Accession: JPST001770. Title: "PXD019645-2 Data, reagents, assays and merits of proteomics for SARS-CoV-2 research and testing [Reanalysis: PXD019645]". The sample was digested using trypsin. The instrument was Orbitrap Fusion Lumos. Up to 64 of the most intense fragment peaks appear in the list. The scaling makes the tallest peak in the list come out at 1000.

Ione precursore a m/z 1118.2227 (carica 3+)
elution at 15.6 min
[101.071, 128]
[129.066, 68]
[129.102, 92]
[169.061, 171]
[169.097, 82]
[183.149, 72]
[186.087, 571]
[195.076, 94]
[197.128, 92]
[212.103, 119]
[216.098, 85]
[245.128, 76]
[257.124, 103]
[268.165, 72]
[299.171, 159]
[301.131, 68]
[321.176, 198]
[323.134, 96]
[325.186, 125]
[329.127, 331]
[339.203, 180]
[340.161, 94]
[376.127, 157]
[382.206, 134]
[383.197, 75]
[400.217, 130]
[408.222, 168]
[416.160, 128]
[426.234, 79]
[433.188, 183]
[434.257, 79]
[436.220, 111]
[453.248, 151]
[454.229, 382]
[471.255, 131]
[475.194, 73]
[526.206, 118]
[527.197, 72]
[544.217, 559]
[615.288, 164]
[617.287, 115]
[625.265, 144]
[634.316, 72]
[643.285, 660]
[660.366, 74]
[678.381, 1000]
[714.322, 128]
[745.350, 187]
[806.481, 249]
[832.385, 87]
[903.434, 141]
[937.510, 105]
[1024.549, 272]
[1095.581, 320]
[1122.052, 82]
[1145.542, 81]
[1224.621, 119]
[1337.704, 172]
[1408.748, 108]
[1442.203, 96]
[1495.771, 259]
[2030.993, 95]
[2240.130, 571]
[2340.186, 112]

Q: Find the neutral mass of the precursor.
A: Neutral mass: 3351.646 Da; formula: (m/z − 1.00728) × 3.

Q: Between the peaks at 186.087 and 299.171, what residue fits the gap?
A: Observed 113.084, residue mass 113.084, matched to leucine or isoleucine (L/I).

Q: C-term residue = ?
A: K = lysine.

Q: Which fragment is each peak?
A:
101.071 immonium Q
129.102 y1-H2O
169.061 b2-NH3
169.097 internal AP
186.087 b2
197.128 internal VP
216.098 internal SQ
245.128 internal PF
299.171 b3
321.176 y3
325.186 internal QVP
329.127 internal PAC(+57.02)
339.203 internal PLQ
376.127 internal C(+57.02)SQ
382.206 b4-H2O
383.197 b4-NH3
400.217 b4
416.160 internal PAC(+57.02)S
434.257 y4
453.248 b5-H2O
454.229 b5-NH3
471.255 b5
475.194 internal C(+57.02)SQV
544.217 internal PAC(+57.02)SQ
617.287 internal PLQDY
643.285 internal PAC(+57.02)SQV
660.366 y6-H2O
678.381 y6
745.350 internal PLQDYQ
806.481 y7
937.510 y8
1024.549 y9
1095.581 y10
1224.621 y11
1337.704 y12
1408.748 y13
1495.771 y14
2240.130 y20

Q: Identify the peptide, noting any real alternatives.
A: GQLTAPAC(+57.02)SQVPLQDYQSALEASMKPFISSK
Probability: 0.99

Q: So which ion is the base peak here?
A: m/z 678.381 represents y6, namely the last 6 residues (PFISSK), charge 1+.

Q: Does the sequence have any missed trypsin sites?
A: Missed sites: 0.